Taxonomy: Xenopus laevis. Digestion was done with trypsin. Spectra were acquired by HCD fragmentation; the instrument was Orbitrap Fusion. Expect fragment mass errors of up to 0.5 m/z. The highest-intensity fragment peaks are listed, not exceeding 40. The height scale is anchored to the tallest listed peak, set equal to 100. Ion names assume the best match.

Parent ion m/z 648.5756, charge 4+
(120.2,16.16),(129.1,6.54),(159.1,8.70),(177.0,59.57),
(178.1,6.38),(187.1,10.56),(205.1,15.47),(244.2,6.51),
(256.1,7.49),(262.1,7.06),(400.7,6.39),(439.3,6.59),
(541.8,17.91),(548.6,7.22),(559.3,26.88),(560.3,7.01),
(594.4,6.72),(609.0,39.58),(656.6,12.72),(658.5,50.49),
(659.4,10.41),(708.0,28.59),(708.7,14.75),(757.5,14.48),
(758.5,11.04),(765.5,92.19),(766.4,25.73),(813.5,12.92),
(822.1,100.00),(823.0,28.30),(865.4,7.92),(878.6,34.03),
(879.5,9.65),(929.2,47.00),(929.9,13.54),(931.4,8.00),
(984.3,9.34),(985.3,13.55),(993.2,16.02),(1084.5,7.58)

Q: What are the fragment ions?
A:
* 120.2 = imm F
* 129.1 = y1-H2O
* 177.0 = a2
* 187.1 = b2-H2O
* 205.1 = b2
* 244.2 = b3-H2O
* 262.1 = b3
* 439.3 = y11(3+)
* 548.6 = y14(3+)
* 559.3 = y4
* 560.3 = y4 isotope
* 609.0 = y10(2+)
* 658.5 = y11(2+)
* 708.0 = y12(2+)
* 765.5 = y13(2+)
* 822.1 = y14(2+)
* 878.6 = y15(2+)
* 929.2 = y16(2+)
* 931.4 = b9-H2O
* 984.3 = y17-H2O(2+)
* 993.2 = y17(2+)

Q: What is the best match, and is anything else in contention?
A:
#1 GFGTDEQTIIDVVANRSNDQRQK (prob. 0.99)

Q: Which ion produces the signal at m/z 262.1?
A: The annotation at m/z 262.1 is b3, which stands for the first 3 residues (GFG), charge 1+.